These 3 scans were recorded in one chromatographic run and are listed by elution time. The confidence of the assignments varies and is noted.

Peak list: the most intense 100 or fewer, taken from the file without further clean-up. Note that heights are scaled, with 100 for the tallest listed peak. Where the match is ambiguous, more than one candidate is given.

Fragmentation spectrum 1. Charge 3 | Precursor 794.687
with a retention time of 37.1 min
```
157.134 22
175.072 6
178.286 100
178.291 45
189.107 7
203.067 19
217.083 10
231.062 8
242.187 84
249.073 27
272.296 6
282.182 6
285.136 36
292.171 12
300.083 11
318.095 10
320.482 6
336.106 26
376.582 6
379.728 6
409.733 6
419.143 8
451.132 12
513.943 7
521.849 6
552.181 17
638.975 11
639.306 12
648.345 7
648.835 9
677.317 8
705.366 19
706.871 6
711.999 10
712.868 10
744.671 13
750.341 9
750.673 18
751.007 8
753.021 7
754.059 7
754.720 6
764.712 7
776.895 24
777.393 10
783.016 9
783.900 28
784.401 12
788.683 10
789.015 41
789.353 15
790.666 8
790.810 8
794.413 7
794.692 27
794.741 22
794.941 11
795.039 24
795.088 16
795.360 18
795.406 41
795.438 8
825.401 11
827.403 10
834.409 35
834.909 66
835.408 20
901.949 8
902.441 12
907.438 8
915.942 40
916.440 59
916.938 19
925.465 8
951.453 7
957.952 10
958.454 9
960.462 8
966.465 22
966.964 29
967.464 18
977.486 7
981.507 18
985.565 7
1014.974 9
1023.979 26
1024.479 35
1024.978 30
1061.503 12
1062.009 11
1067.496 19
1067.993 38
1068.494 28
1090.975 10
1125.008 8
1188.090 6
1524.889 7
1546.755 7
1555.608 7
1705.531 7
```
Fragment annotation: 249.073 [y2 +DD]; 336.106 [y3 +S]; 451.132 [y4 +D]; 552.181 [y5 +T]; 285.136 [b2 +FH]; 705.366 [b14^2+]; 776.895 [b15^2+ +E[+14.0157]]; 834.409 [b16^2+ +D]; 915.942 [b17^2+ +Y]; 966.465 [b18^2+ +T]; 1023.979 [b19^2+ +D]; 1067.496 [b20^2+ +S]; 1125.008 [b21^2+ +D]; 231.062 [y2-H2O]; 318.095 [y3-H2O]; 825.401 [b16-H2O^2+]; 957.952 [b18-NH3^2+]; 1014.974 [b19-H2O^2+]; 788.683 [precursor-H2O^3+]; 789.015 [precursor-NH3^3+]; 794.692 [precursor^3+]; 419.143 [int TDSD]; 777.393 [b15^2+ iso1]; 789.353 [precursor-NH3^3+ iso1]; 834.909 [b16^2+ iso1]; 835.408 [b16^2+ iso2]; 916.440 [b17^2+ iso1]; 916.938 [b17^2+ iso2]; 958.454 [b18-NH3^2+ iso1]; 966.964 [b18^2+ iso1]; 967.464 [b18^2+ iso2]; 1024.479 [b19^2+ iso1]; 1024.978 [b19^2+ iso2]; 1067.993 [b20^2+ iso1]; 1068.494 [b20^2+ iso2]
Likeliest peptide: FHTLSGGKPQVEGAE[+14.0157]DYTDSDD (very weak, 25%) or FHTLSGGKPQVE[+14.0157]GAEDYTDSDD (very weak, 10%)
Observed mass: 2381.039 Da

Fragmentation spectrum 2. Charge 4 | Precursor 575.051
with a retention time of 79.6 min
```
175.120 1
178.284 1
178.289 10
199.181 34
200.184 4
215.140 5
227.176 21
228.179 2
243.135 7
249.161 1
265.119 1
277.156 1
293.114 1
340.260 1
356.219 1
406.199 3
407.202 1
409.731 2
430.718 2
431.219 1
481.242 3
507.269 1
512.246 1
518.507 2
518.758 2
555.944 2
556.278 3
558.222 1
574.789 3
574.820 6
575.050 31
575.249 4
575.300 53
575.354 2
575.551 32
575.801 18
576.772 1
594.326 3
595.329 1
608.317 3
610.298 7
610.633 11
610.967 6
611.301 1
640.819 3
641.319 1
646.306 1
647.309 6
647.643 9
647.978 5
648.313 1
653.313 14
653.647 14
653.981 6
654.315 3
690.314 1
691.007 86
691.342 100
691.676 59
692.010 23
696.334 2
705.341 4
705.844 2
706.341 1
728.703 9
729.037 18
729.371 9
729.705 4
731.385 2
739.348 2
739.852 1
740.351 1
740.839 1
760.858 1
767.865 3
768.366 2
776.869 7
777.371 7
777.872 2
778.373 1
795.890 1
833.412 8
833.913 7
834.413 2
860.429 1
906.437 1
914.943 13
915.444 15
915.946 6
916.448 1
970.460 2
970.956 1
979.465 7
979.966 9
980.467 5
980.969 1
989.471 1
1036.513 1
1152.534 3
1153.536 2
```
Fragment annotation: 175.120 [y1 +R]; 481.242 [y3 +YE[+14.0157]]; 594.326 [y4 +L]; 731.385 [y5 +H]; 860.429 [y6 +E]; 430.718 [y6^2+]; 989.471 [y7 +E]; 1152.534 [y8 +Y]; 576.772 [y8^2+]; 640.819 [y9^2+ +K]; 705.341 [y10^2+ +E]; 776.869 [y11^2+ +E[+14.0157]]; 833.412 [y12^2+ +L]; 555.944 [y12^3+]; 914.943 [y13^2+ +Y]; 610.298 [y13^3+]; 979.465 [y14^2+ +E]; 653.313 [y14^3+]; 691.007 [y15^3+ +L]; 518.507 [y15^4+]; 728.703 [y16^3+ +L]; 227.176 [b2 +LL]; 340.260 [b3 +L]; 696.334 [y10-H2O^2+]; 767.865 [y11-H2O^2+]; 906.437 [y13-NH3^2+]; 970.460 [y14-H2O^2+]; 199.181 [a2]; 575.050 [precursor^4+]; 215.140 [int LE-CO]; 243.135 [int LE]; 249.161 [int YL-CO]; 265.119 [int EY-CO]; 277.156 [int YL]; 293.114 [int EY]; 356.219 [int LLE]; 406.199 [int LEY]; 200.184 [a2 iso1]; 228.179 [b2 iso1]; 407.202 [int LEY iso1]; 431.219 [y6^2+ iso1]; 518.758 [y15^4+ iso1]; 556.278 [y12^3+ iso1]; 575.300 [precursor^4+ iso1]; 575.551 [precursor^4+ iso2]; 575.801 [precursor^4+ iso3]; 595.329 [y4 iso1]; 610.633 [y13^3+ iso1]; 610.967 [y13^3+ iso2]; 611.301 [y13^3+ iso3]; 641.319 [y9^2+ iso1]; 653.647 [y14^3+ iso1]; 653.981 [y14^3+ iso2]; 654.315 [y14^3+ iso3]; 691.342 [y15^3+ iso1]; 691.676 [y15^3+ iso2]; 692.010 [y15^3+ iso3]; 705.844 [y10^2+ iso1]; 706.341 [y10^2+ iso2]; 729.037 [y16^3+ iso1]; 729.371 [y16^3+ iso2]; 729.705 [y16^3+ iso3]; 768.366 [y11-H2O^2+ iso1]; 777.371 [y11^2+ iso1]; 777.872 [y11^2+ iso2]; 778.373 [y11^2+ iso3]; 833.913 [y12^2+ iso1]; 834.413 [y12^2+ iso2]; 915.444 [y13^2+ iso1]; 915.946 [y13^2+ iso2]; 916.448 [y13^2+ iso3]; 970.956 [y14-H2O^2+ iso1]; 979.966 [y14^2+ iso1]; 980.467 [y14^2+ iso2]; 980.969 [y14^2+ iso3]; 1153.536 [y8 iso1]
Likeliest peptide: LLLEYLE[+14.0157]EKYEEHLYE[+14.0157]R (strong, 85%)
Molecular formula: C107H161N23O33
Observed mass: 2296.175 Da
Residues the ladder does not order: Y15-E16

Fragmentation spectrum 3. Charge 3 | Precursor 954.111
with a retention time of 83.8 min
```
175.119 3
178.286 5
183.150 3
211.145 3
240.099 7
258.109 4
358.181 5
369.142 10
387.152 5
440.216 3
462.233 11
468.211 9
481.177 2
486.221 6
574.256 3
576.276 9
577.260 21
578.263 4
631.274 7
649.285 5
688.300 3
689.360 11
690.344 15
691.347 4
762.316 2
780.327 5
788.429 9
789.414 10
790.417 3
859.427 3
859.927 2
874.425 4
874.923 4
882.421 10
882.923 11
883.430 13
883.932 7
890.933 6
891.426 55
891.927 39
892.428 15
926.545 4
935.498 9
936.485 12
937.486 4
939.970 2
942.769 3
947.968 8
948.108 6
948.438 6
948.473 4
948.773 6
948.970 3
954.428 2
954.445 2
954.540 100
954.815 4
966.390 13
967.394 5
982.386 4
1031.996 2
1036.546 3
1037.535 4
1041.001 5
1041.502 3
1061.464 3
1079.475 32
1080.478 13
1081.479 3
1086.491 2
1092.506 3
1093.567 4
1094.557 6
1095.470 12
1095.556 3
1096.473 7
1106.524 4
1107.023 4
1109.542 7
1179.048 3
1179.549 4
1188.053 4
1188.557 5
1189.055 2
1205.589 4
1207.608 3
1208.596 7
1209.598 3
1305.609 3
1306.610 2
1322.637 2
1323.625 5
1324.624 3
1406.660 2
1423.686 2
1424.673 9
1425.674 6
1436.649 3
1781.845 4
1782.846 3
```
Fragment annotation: 175.119 [y1 +R]; 462.233 [y4 +GTE]; 576.276 [y5 +N]; 689.360 [y6 +I]; 788.429 [y7 +V]; 935.498 [y8 +F]; 1036.546 [y9 +T]; 1093.567 [y10 +G]; 1208.596 [y11 +N[+0.9840]]; 1323.625 [y12 +D]; 1424.673 [y13 +T]; 1781.845 [y16 +PLM[+15.9949]]; 891.426 [y16^2+]; 947.968 [y17^2+ +I]; 1041.001 [y19^2+ +GE]; 1106.524 [y20^2+ +M]; 1188.053 [y21^2+ +Y]; 258.109 [b2 +EQ]; 387.152 [b3 +E]; 486.221 [b4 +V]; 649.285 [b5 +Y]; 780.327 [b6 +M]; 966.390 [b8 +GE]; 1079.475 [b9 +I]; 1436.649 [b12 +PLM[+15.9949]]; 1305.609 [y12-H2O]; 1406.660 [y13-H2O]; 859.427 [y16-CH4SO^2+]; 882.421 [y16-H2O^2+]; 1031.996 [y19-H2O^2+]; 1179.048 [y21-H2O^2+]; 240.099 [b2-H2O]; 369.142 [b3-H2O]; 468.211 [b4-H2O]; 631.274 [b5-H2O]; 762.316 [b6-H2O]; 1061.464 [b9-H2O]; 948.108 [precursor-H2O^3+]; 183.150 [int IP-CO]; 211.145 [int IP]; 358.181 [int PLM[+15.9949]]; 481.177 [int YMGE]; 574.256 [int PLM[+15.9949]TD]; 859.927 [y16-CH4SO^2+ iso1]; 882.923 [y16-H2O^2+ iso1]; 883.430 [y16-H2O^2+ iso2]; 883.932 [y16-H2O^2+ iso3]; 891.927 [y16^2+ iso1]; 892.428 [y16^2+ iso2]; 948.438 [precursor-H2O^3+ iso1]; 948.473 [y17^2+ iso1]; 948.773 [precursor-H2O^3+ iso2]; 948.970 [y17^2+ iso2]; 967.394 [b8 iso1]; 1041.502 [y19^2+ iso1]; 1080.478 [b9 iso1]; 1081.479 [b9 iso2]; 1107.023 [y20^2+ iso1]; 1179.549 [y21-H2O^2+ iso1]; 1188.557 [y21^2+ iso1]; 1189.055 [y21^2+ iso2]; 1209.598 [y11 iso1]; 1306.610 [y12-H2O iso1]; 1324.624 [y12 iso1]; 1425.674 [y13 iso1]; 1782.846 [y16 iso1]
Likeliest peptide: EQEVYMGEIPLM[+15.9949]TDN[+0.9840]GTFVINGTER (weak, 50%) or EQEVYMGEIPLM[+15.9949]TDNGTFVIN[+0.9840]GTER (weak, 45%)
Observed mass: 2859.311 Da

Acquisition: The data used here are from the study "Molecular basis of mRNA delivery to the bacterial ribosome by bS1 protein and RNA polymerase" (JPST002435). Species: Escherichia coli. The sample: fraction: peptide SEC fraction 8. Digestion was done with trypsin. These are HCD spectra acquired on Orbitrap Fusion Lumos.